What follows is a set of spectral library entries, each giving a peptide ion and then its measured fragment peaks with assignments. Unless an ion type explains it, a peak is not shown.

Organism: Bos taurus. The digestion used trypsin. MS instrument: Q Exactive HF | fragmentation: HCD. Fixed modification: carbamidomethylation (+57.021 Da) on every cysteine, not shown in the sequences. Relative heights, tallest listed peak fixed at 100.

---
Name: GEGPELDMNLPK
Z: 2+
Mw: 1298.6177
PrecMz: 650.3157
mz_values: [127.087, 129.103, 147.113, 155.082, 159.076, 187.071, 199.108, 226.155, 227.103, 244.166, 284.125, 361.116, 474.200, 528.774, 602.334, 717.358, 830.443, 941.479, 959.488, 1056.536, 1113.564]
intensity_values: [12, 14, 19, 31, 24, 24, 13, 13, 25, 100, 32, 11, 11, 27, 19, 52, 49, 12, 35, 11, 12]
label: ["internal GP-CO", "y1-H2O", "y1", "internal GP", "a2", "b2", "internal PE-CO", "y2-H2O", "internal PE", "y2", "internal EGP", "internal DMN", "internal LDMN", "y9²⁺", "y5", "y6", "y7", "y8-H2O", "y8", "y9", "y10"]
Confidence: 99%

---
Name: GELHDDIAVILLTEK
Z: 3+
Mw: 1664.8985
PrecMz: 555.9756
mz_values: [110.071, 129.103, 147.113, 185.165, 199.181, 213.160, 227.176, 258.146, 276.156, 377.204, 472.277, 481.203, 490.288, 552.241, 603.370, 667.267, 716.454, 752.354, 780.349, 815.522, 851.389, 950.458]
intensity_values: [16, 15, 24, 20, 27, 13, 25, 16, 19, 53, 12, 13, 61, 15, 84, 46, 64, 20, 50, 25, 100, 40]
label: ["immonium H", "y1-H2O", "y1", "internal VI-CO", "internal IL-CO", "internal VI", "internal IL", "y2-H2O", "y2", "y3", "y4-H2O", "internal LHDD", "y4", "b5", "y5", "b6", "y6", "a7", "b7", "y7", "b8", "b9"]
Confidence: 99%

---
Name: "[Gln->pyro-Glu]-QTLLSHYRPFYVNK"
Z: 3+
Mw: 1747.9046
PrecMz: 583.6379
mz_values: [110.071, 120.081, 129.102, 130.085, 136.076, 147.113, 261.156, 360.223, 543.790, 612.325, 613.821, 655.833, 695.350, 712.375]
intensity_values: [22, 20, 46, 15, 100, 30, 31, 32, 15, 18, 18, 50, 29, 17]
label: ["immonium H", "immonium F", "y1-H2O", "y1-NH3", "immonium Y", "y1", "y2", "y3", "y8²⁺", "y9²⁺", "b10²⁺", "y10²⁺", "b11²⁺", "y11²⁺"]
Confidence: 99%